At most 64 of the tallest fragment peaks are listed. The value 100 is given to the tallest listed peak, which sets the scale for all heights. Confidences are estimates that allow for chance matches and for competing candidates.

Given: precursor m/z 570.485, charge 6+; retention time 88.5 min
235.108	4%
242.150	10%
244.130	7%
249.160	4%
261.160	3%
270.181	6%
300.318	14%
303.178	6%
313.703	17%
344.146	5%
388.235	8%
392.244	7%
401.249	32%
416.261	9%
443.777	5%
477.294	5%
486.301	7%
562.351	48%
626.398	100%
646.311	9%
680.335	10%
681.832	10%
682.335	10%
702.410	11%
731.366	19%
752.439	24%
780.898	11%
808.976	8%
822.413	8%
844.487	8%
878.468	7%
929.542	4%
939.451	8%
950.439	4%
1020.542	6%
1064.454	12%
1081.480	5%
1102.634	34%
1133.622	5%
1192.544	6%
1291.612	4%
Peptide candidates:
1. AYKQDDDLDKVVAVVAALTTAKPEHLPLLQR: 0.90
Modifications: none
Share of listed intensity explained: 58%
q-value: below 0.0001
Protein: Regulator of telomere elongation helicase 1 (Rtel1, Q0VGM9)
Precursor neutral mass: 3416.866 Da
Stretches of unproven order: A1-Y2, K3-D9, V12-A13, V15-A16, T19-K22, P23-L26, P27-L28, Q30-R31
What each peak is: 235.108 [b2], 242.150 [LQ internal], 244.130 [DK internal], 270.181 [VVA internal], 303.178 [y2], 313.703 [y5(2+)], 344.146 [DDL internal], 416.261 [y3], 626.398 [y5], 646.311 [b11(2+)], 731.366 [b13(2+)], 752.439 [y13(2+)], 780.898 [b14(2+)], 808.976 [y14(2+)], 844.487 [y15(2+)], 929.542 [y17(2+)], 1064.454 [b9], 1102.634 [y9], 1192.544 [b10], 1291.612 [b11]

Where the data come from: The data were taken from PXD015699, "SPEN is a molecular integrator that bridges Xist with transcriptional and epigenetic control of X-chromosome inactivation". Source species: Mus musculus. Cleaved with trypsin. Recorded with HCD fragmentation (instrument: Q Exactive HF-X).